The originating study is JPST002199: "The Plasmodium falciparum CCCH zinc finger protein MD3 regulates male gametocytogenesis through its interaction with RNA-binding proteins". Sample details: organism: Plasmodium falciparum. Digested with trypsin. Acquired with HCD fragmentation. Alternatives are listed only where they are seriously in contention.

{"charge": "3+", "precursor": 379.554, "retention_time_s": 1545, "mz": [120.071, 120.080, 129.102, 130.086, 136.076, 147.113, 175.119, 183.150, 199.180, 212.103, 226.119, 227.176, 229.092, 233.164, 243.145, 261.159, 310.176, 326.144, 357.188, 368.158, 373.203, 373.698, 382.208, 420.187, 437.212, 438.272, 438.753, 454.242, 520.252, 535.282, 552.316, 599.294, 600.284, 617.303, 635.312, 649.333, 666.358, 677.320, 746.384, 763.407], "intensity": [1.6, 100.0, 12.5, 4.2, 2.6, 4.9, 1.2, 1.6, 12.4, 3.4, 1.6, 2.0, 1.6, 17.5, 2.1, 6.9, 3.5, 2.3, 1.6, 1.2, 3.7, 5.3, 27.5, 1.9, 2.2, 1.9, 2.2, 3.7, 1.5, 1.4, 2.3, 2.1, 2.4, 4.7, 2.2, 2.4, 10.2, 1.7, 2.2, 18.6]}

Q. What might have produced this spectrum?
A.
1) FLLPNNKYK - 99%

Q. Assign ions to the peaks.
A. y1 147.113; y2 310.176; y3 438.272; y4 552.316; y5 666.358; y6 763.407; y6++ 382.208; y7++ 438.753; b2 261.159; y1-H2O 129.102; y1-NH3 130.086; y4-NH3 535.282; y5-NH3 649.333; y6-NH3 746.384; y6-NH3++ 373.698; b2-H2O 243.145; a2 233.164; internal LL-CO 199.180; internal PN 212.103; internal LL 227.176; internal NN 229.092; internal PNN 326.144; internal NNK 357.188; internal PNNK 454.242; internal NNKY 520.252; internal PNNKY 617.303; F immonium 120.080; Y immonium 136.076

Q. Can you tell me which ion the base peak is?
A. m/z 120.080 is identified as F immonium, representing the immonium ion of phenylalanine.

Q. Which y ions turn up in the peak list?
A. y1, y2, y3, y4, y5, y6 and y7.

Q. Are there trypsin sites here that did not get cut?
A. The number of missed sites is 1: after K7.

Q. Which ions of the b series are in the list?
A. b2.